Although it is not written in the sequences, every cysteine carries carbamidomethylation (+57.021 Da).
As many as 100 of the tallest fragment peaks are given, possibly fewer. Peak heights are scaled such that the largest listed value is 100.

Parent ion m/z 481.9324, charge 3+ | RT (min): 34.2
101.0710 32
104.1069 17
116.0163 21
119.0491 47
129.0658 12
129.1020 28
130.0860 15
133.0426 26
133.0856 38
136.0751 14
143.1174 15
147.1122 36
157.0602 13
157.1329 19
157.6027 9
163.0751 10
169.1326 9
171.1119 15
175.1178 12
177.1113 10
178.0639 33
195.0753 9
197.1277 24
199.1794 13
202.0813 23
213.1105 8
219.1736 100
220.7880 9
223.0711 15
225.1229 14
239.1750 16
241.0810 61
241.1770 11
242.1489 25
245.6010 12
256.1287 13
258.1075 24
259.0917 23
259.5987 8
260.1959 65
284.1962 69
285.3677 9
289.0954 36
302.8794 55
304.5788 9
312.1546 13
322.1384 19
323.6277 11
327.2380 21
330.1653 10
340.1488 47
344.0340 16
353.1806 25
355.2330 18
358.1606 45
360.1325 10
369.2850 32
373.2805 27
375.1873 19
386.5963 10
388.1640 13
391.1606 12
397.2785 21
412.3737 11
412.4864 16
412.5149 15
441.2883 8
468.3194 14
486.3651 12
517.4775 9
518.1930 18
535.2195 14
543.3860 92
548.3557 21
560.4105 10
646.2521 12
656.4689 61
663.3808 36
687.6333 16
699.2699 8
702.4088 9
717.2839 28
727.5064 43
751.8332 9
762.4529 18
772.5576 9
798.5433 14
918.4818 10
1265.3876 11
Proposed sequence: (+42.01)-ESVCQAALGLILK
Confidence in the match: 0.90
Lower-ranked matches: nothing close
Mods: acetylation on the N-terminus | Molecular formula: C63H110N16O20S | Calculated monoisotopic mass: 1442.7803 Da | Mass error: -3.4 ppm | Matched intensity: 43% | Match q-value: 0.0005 | Protein's organism: Mus musculus
Peaks accounted for: 147.11 is y1, 260.20 is y2, 373.28 is y3, 486.37 is y4, 543.39 is y5, 656.47 is y6, 727.51 is y7, 798.54 is y8, 259.09 is b2, 358.16 is b3, 518.19 is b4, 646.25 is b5, 717.28 is b6, 129.10 is y1-H2O, 130.09 is y1-NH3, 241.08 is b2-H2O, 340.15 is b3-H2O, 699.27 is b6-H2O, 330.17 is a3, 242.15 is ALG internal, 284.20 is LGL internal, 355.23 is ALGL internal, 360.13 is CQA internal, 388.16 is VCQ internal, 397.28 is LGLI internal, 101.07 is imm. Q, 133.04 is imm. C(cam)

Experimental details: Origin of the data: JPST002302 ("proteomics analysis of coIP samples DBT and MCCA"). The specimen is from Mus musculus. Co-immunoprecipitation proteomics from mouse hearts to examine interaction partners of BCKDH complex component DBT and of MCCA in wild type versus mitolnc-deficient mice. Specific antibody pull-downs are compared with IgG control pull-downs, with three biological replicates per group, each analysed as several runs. Sample conditions: treatment: anti-MCCA antibody pull-down. Proteins were subjected to digestion with trypsin. Recorded with HCD fragmentation (instrument: Q Exactive).